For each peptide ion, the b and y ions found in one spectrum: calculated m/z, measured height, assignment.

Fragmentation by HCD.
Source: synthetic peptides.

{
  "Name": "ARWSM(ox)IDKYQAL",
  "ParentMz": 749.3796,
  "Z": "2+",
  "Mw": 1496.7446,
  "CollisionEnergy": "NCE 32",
  "peak_list": [[132.1019,19,"y1"],[203.1390,9,"y2"],[228.1455,18,"b2"],[331.1976,12,"y3"],[414.2248,7,"b3"],[494.2609,9,"y4"],[501.2568,9,"b4"],[502.7527,6,"b8 2+"],[584.2844,39,"b9 2+"],[622.3559,6,"y5"],[648.2922,54,"b5"],[648.3137,54,"b10 2+"],[683.8323,19,"b11 2+"],[737.3828,7,"y6"],[761.3763,39,"b6"],[876.4033,100,"b7"],[1004.4982,32,"b8"],[1167.5615,28,"b9"]]
}

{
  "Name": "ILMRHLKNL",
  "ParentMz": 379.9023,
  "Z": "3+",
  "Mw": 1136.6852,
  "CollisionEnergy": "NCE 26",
  "peak_list": [[132.1019,22,"y1"],[227.1754,7,"b2"],[246.1448,8,"y2"],[374.2398,9,"y3"],[446.7811,6,"b7 2+"],[456.2658,56,"y7 2+"],[503.8026,9,"b8 2+"],[512.8079,100,"y8 2+"],[651.3759,13,"b5"],[764.4600,4,"b6"],[780.4839,7,"y6"]]
}

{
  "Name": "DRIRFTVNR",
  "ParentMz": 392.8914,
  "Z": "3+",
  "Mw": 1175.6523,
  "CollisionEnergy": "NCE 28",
  "peak_list": [[175.1190,56,"y1"],[271.1639,40,"b4 2+"],[272.1353,30,"b2"],[289.1619,35,"y2"],[385.2194,10,"b3"],[388.2303,64,"y3"],[395.2219,20,"b6 2+"],[396.7274,31,"y6 2+"],[444.7561,29,"b7 2+"],[453.2694,100,"y7 2+"],[489.2780,53,"y4"],[501.7776,85,"b8 2+"],[636.3464,44,"y5"]]
}

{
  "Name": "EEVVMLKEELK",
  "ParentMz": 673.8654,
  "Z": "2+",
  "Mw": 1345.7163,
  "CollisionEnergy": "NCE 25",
  "peak_list": [[147.1128,28,"y1"],[259.0925,77,"b2"],[260.1969,52,"y2"],[358.1609,58,"b3"],[389.2395,8,"y3"],[445.7544,9,"y7 2+"],[457.2293,21,"b4"],[495.2886,25,"y8 2+"],[518.2820,20,"y4"],[544.2706,1,"b9 2+"],[544.8228,70,"y9 2+"],[588.2698,13,"b5"],[609.3441,17,"y10 2+"],[646.3770,41,"y5"],[701.3538,11,"b6"],[759.4611,50,"y6"],[829.4488,4,"b7"],[890.5016,100,"y7"],[958.4914,7,"b8"],[989.5700,69,"y8"],[1087.5339,25,"b9"],[1088.6384,27,"y9"],[1200.6180,10,"b10"],[1217.6810,1,"y10"]]
}

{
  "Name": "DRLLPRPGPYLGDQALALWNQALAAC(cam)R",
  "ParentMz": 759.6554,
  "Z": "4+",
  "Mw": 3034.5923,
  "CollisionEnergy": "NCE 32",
  "peak_list": [[175.1190,10,"y1"],[272.1353,1,"b2"],[295.6576,1,"y5 2+"],[335.1496,14,"y2"],[376.2323,2,"b6 2+"],[395.2054,2,"y7 2+"],[406.1867,32,"y3"],[426.9154,1,"b11 3+"],[445.9226,1,"b12 3+"],[452.2269,3,"y8 2+"],[477.2238,57,"y4"],[484.2649,3,"b13 3+"],[498.3035,1,"b4"],[526.9511,6,"b14 3+"],[545.2665,5,"y9 2+"],[550.6301,20,"b15 3+"],[583.3275,6,"b10 2+"],[588.3248,7,"b16 3+"],[590.3079,59,"y5"],[601.8086,2,"y10 2+"],[612.0038,6,"b17 3+"],[637.3271,1,"y11 2+"],[639.8695,9,"b11 2+"],[649.6985,2,"b18 3+"],[661.3450,60,"y6"],[668.3802,7,"b12 2+"],[711.7250,10,"b19 3+"],[725.8937,31,"b13 2+"],[749.7393,3,"b20 3+"],[789.4036,30,"y7"],[789.9230,32,"b14 2+"],[792.4255,16,"b21 3+"],[793.4170,7,"y14 2+"],[816.1045,12,"b22 3+"],[825.4415,100,"b15 2+"],[848.5101,3,"b7"],[881.9836,34,"b16 2+"],[903.4465,57,"y8"],[917.5021,84,"b17 2+"],[974.0442,73,"b18 2+"],[1067.0839,12,"b19 2+"],[1089.5259,32,"y9"],[1124.1053,7,"b20 2+"],[1202.6099,7,"y10"],[1223.6531,2,"b22 2+"],[1273.6470,6,"y11"]]
}

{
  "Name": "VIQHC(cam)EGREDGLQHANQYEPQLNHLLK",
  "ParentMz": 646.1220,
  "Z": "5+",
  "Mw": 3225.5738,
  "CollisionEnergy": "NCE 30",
  "peak_list": [[147.1128,22,"y1"],[213.1598,21,"b2"],[260.1969,14,"y2"],[341.2183,8,"b3"],[373.2809,7,"y3"],[478.2773,13,"b4"],[481.7927,64,"y8 2+"],[510.3398,12,"y4"],[553.9267,11,"b14 3+"],[577.6058,10,"b15 3+"],[612.7750,9,"b10 2+"],[615.6201,22,"b16 3+"],[624.3828,27,"y5"],[641.2856,3,"b11 2+"],[658.3063,100,"b17 3+"],[697.8277,8,"b12 2+"],[712.6607,17,"b18 3+"],[737.4669,41,"y6"],[755.6749,52,"b19 3+"],[761.8570,36,"b13 2+"],[830.3865,11,"b14 2+"],[830.7120,4,"b21 3+"],[865.5254,9,"y7"],[865.9050,4,"b15 2+"],[917.1085,4,"y23 3+"],[922.9265,8,"b16 2+"],[962.5782,65,"y8"],[986.9557,9,"b17 2+"],[1091.6207,5,"y9"],[1133.0087,14,"b19 2+"],[1254.6841,4,"y10"]]
}

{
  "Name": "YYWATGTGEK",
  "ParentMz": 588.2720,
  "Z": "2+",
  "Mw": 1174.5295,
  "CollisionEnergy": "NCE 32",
  "peak_list": [[147.1128,16,"y1"],[246.1266,2,"y5 2+"],[276.1554,3,"y2"],[327.1339,29,"b2"],[333.1768,12,"y3"],[425.2087,5,"y8 2+"],[434.2245,7,"y4"],[491.2460,21,"y5"],[506.7404,2,"y9 2+"],[513.2133,5,"b3"],[592.2937,46,"y6"],[663.3308,64,"y7"],[685.2980,5,"b5"],[849.4101,100,"y8"],[1012.4734,12,"y9"]]
}

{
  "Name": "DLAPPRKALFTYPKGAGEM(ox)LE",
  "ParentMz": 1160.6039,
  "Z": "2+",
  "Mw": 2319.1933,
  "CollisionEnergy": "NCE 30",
  "peak_list": [[229.1183,49,"b2"],[300.1554,23,"b3"],[408.1799,24,"y3"],[722.3026,44,"y7"],[778.4570,14,"b7"],[799.9563,12,"b14 2+"],[828.4670,9,"b15 2+"],[849.4941,23,"b8"],[863.9856,39,"b16 2+"],[892.4963,12,"b17 2+"],[947.4503,100,"y9"],[957.0176,23,"b18 2+"],[962.5782,25,"b9"],[1011.0298,21,"y18 2+"],[1030.5353,18,"b19 2+"],[1046.5485,24,"y19 2+"],[1087.0774,8,"b20 2+"],[1109.6466,14,"b10"],[1210.6942,14,"b11"],[1373.7576,50,"b12"]]
}

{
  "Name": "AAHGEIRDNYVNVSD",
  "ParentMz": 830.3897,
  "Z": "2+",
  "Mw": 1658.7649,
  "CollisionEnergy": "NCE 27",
  "peak_list": [[221.0768,6,"y2"],[280.1404,9,"b3"],[320.1452,5,"y3"],[337.1619,4,"b4"],[564.2651,15,"b10 2+"],[613.7993,21,"b11 2+"],[670.8207,100,"b12 2+"],[720.3549,50,"b13 2+"],[759.3526,16,"y13 2+"],[763.8710,15,"b14 2+"],[1127.5228,8,"b10"],[1226.5913,14,"b11"],[1340.6342,5,"b12"],[1380.6390,9,"y12"]]
}

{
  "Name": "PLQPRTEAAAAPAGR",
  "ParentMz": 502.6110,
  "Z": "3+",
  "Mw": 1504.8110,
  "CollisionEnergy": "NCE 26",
  "peak_list": [[175.1190,1,"y1"],[200.6188,14,"y4 2+"],[211.1441,18,"b2"],[236.1373,5,"y5 2+"],[271.6559,1,"y6 2+"],[303.1775,2,"y3"],[339.2027,16,"b3"],[400.2303,41,"y4"],[411.7271,3,"b7 2+"],[447.2456,8,"b8 2+"],[471.2674,14,"y5"],[482.7642,17,"b9 2+"],[518.2827,17,"b10 2+"],[535.7887,1,"y11 2+"],[542.3045,13,"y6"],[553.8013,7,"b11 2+"],[584.3151,85,"y12 2+"],[613.3416,6,"y7"],[648.3444,100,"y13 2+"],[684.3787,4,"y8"],[704.8864,47,"y14 2+"],[822.4468,2,"b7"],[893.4839,3,"b8"],[964.5211,5,"b9"],[1035.5582,6,"b10"],[1106.5953,3,"b11"]]
}